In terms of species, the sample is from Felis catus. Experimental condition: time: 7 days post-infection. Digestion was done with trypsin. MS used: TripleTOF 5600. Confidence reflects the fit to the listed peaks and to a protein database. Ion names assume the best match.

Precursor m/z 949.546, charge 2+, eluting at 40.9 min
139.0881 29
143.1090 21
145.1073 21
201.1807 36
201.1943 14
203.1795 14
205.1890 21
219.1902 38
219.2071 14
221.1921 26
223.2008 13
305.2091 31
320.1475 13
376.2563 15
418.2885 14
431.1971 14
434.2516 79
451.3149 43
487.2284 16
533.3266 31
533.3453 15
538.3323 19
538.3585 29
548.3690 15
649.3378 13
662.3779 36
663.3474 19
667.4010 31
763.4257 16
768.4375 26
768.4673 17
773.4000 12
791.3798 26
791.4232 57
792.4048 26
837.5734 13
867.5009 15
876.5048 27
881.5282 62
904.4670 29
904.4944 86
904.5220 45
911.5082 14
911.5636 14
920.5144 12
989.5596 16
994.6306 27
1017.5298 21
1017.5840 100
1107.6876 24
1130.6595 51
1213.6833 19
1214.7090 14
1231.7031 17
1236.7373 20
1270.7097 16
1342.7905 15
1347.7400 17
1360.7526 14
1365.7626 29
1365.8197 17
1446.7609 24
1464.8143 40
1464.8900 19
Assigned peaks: y_1 at 451.3149, y_2 at 538.3585, y_3 at 667.4010, y_4 at 768.4375, y_5 at 881.5282, y_7 at 1107.6876, y_8 at 1236.7373, y_9 at 1365.7626, b_1 at 434.2516, b_2 at 533.3266, b_3 at 662.3779, b_4 at 791.4232, b_5 at 904.4944, b_6 at 1017.5840, b_7 at 1130.6595, b_8 at 1231.7031, b_9 at 1360.7526, b_4-H2O at 773.4000, b_8-H2O at 1213.6833, a_5 at 876.5048
Call: (itraq8)-EVEELILTESK(itraq8)
Chance of being right: 0.99
Other contenders: none in contention
Molecular formula: C70[13C]14H144N18[15N]2O28
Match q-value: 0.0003
From protein: Apoptosis inhibitor 5 (API5, A0ABI7ZNT8)
Protein positions: 170-180
Organism: Felis catus
Measured neutral mass: 1897.077 Da
Residues whose order the peaks leave open: none